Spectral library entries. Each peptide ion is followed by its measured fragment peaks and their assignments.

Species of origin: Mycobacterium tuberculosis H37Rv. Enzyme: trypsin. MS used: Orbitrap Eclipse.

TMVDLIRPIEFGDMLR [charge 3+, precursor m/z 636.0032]
115.4664,"15"|120.0805,"100" (immonium F)|122.3766,"14"|127.0863,"22"|129.1006,"26"
133.0860,"39"|136.0749,"23"|157.0836,"24"|157.0967,"341"|157.1104,"40"
157.1326,"23"|173.1278,"22"|175.1186,"85" (y(1))|181.6598,"158"|191.1180,"27"
201.1229,"26"|201.6714,"23"|203.1214,"31"|205.1003,"310" (a(2))|233.0952,"167" (b(2))
238.1820,"21"|373.1741,"24"|419.2449,"122" (y(3))|524.9998,"28"|591.2818,"29" (y(5))
617.3216,"59" (y(10)(2+))|646.3669,"31"|673.8680,"110" (y(11)(2+))|730.4103,"332" (y(12)(2+))|738.3565,"57" (y(6))
741.8265,"29"|779.4047,"46" (y(13)-17(2+))|787.9231,"613" (y(13)(2+))|837.2722,"49"|837.4567,"999" (y(14)(2+))
838.1417,"51"|874.4331,"30"|902.9783,"65" (y(15)(2+))|914.5833,"50"|915.5900,"75"
1077.5339,"67" (y(9))|1255.6603,"59"
Estimated probability: 99%

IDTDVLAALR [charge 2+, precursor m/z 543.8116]
110.0711,"73"|120.0808,"151"|129.1023,"106"|130.0865,"64"|133.0647,"282"
136.0758,"124"|143.1178,"90"|147.1131,"69"|157.1334,"284"|171.1131,"86"
173.1285,"75"|175.1192,"302" (y(1))|175.1444,"104"|181.6675,"103"|183.1130,"192"
185.1285,"331"|185.1646,"65"|187.1441,"82"|197.1287,"61"|199.0721,"41" (DT-18 internal)
199.1807,"69"|201.1236,"351" (a(2))|211.1440,"45"|215.1392,"96"|217.0817,"104" (DT internal)
229.1186,"492" (b(2))|230.1192,"44" (b(2)+i)|239.1753,"77"|242.1503,"86"|245.1287,"69"
246.1827,"65"|253.0648,"50"|256.1666,"39" (LAA internal)|271.1763,"41" (y(2)-17)|284.1649,"47"
284.1978,"170"|288.2040,"82" (y(2))|298.1406,"50" (TDV-18 internal)|299.1730,"74"|313.1877,"59"
314.0999,"44" (DTD-18 internal)|316.0527,"42"|316.1520,"117" (TDV internal)|317.2199,"78"|329.1899,"45"
330.1663,"43" (b(3))|332.1100,"101" (DTD internal)|334.0624,"68"|341.2172,"40"|342.2109,"53" (y(3)-17)
352.6905,"62"|355.2357,"100"|359.2417,"190" (y(3))|361.1834,"83"|366.2243,"40"
373.2230,"59"|379.1855,"83"|391.2347,"624"|413.1683,"47"|413.2549,"69" (y(4)-17)
420.7545,"45" (y(8)-18(2+))|427.1826,"76" (b(4)-18)|428.1936,"41"|430.2788,"474" (y(4))|431.1785,"82" (DTDV internal)
431.2761,"80"|434.7045,"40"|445.1930,"128" (b(4))|456.2704,"63"|478.2654,"95" (y(9)-18(2+))
499.3416,"49"|500.2593,"40"|508.2550,"220"|516.3158,"44"|526.2481,"40" (b(5)-18)
526.3378,"54" (y(5)-17)|534.2778,"42"|534.8149,"87"|547.3235,"91"|550.3046,"42"
551.3054,"49"|607.3198,"145"|615.3889,"67"|618.3623,"270"|642.4317,"509" (y(6))
674.3873,"51"|725.3914,"49"|729.4268,"101"|731.4457,"189"|757.4594,"527" (y(7))
785.4943,"54"|802.4841,"204"|843.5161,"43"|858.5064,"999" (y(8))|901.5533,"137"
902.5412,"88"|903.4781,"43"|955.5223,"189" (y(9)-18)|972.5939,"57"|973.5344,"866" (y(9))
Estimated probability: 99%

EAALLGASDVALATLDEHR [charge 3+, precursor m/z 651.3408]
110.0715,"68" (immonium H)|119.0488,"84"|120.0805,"260"|129.1021,"102"|130.0653,"81"
136.0756,"93"|155.0816,"110"|157.1334,"119"|159.0914,"88"|171.1131,"150"
173.0918,"145" (a(2))|175.1187,"279" (y(1))|181.6539,"369"|181.6733,"182"|185.1287,"143"
189.5616,"92"|199.1806,"505"|200.1402,"242"|201.0863,"142" (b(2))|207.1142,"102"
211.1466,"88"|213.1612,"98"|226.1193,"212"|227.1752,"217"|228.1341,"165"
254.1136,"117" (b(3)-18)|265.1526,"97"|272.1245,"247" (b(3))|311.1732,"106"|331.1239,"111" (GASD internal)
339.2028,"177"|341.0191,"349"|349.1985,"115"|351.2680,"92"|355.0712,"215"
359.0292,"222"|367.1946,"172" (b(4)-18)|385.2098,"112" (b(4))|387.7966,"113"|429.0909,"279"
441.0563,"98"|441.2203,"162" (y(3))|501.2340,"103"|538.7645,"109"|553.3107,"135"
556.2506,"153" (y(4))|587.2814,"179"|648.3827,"151"|648.8891,"533"|649.3859,"776"
658.3560,"158"|684.4116,"162"|727.8589,"218" (y(14)(2+))|728.3754,"257"|733.9401,"300"
734.4411,"589"|753.3375,"115"|770.3796,"409" (y(6))|771.3925,"294"|784.4113,"172" (y(15)(2+))
791.9585,"281"|792.4552,"456"|827.4750,"382"|832.3924,"119"|841.4204,"680" (y(7))
862.4901,"287"|862.9887,"840"|863.4913,"999"|938.4921,"153"|954.5024,"564" (y(8))
1025.5367,"502" (y(9))|1047.5938,"124"|1074.6394,"131"
Estimated probability: 99%